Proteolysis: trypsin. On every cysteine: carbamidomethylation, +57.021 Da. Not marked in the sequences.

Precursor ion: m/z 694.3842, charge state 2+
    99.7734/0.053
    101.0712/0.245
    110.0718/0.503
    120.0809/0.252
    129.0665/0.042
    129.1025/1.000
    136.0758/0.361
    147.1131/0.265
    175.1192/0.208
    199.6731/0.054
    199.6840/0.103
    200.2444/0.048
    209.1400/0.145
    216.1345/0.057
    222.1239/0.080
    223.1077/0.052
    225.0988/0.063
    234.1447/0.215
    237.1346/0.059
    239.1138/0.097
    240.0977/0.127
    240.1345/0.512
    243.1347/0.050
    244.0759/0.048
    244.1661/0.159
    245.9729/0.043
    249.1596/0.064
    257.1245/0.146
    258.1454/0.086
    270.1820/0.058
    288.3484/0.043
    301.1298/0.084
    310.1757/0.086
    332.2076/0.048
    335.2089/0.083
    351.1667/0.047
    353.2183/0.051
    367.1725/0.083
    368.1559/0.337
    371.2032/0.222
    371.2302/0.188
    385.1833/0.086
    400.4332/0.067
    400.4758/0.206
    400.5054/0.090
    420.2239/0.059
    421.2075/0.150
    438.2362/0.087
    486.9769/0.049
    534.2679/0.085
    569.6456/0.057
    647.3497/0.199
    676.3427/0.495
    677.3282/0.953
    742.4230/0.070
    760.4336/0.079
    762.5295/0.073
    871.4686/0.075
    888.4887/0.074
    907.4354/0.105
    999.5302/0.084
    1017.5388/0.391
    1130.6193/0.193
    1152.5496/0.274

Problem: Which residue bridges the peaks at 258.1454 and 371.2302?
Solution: Delta = 113.0848; match: leucine or isoleucine (L/I) (residue mass 113.0841).

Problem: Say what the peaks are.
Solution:
  101.0712 immonium Q
  110.0718 immonium H
  129.1025 y1-H2O
  136.0758 immonium Y
  147.1131 y1
  216.1345 y2-H2O
  234.1447 y2
  240.1345 b2-H2O
  258.1454 b2
  353.2183 b3-H2O
  371.2032 y3
  371.2302 b3
  534.2679 y4
  647.3497 y5
  742.4230 y6-H2O
  760.4336 y6
  871.4686 y7-NH3
  888.4887 y7
  999.5302 y8-H2O
  1017.5388 y8
  1130.6193 y9

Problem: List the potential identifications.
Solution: EKIEQLLYHSK, 99%

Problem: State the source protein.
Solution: Basement membrane-specific heparan sulfate proteoglycan core protein (A0A5K4F322), residues 4970 to 4980; it is shared, with other genes numbering 1.

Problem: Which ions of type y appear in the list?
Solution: y1, y2, y3, y4, y5, y6, y7, y8 and y9.

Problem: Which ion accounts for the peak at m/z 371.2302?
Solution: m/z 371.2302 is due to b3, that is, the first 3 residues (EKI), charge 1+.

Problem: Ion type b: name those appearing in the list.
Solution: b2 and b3.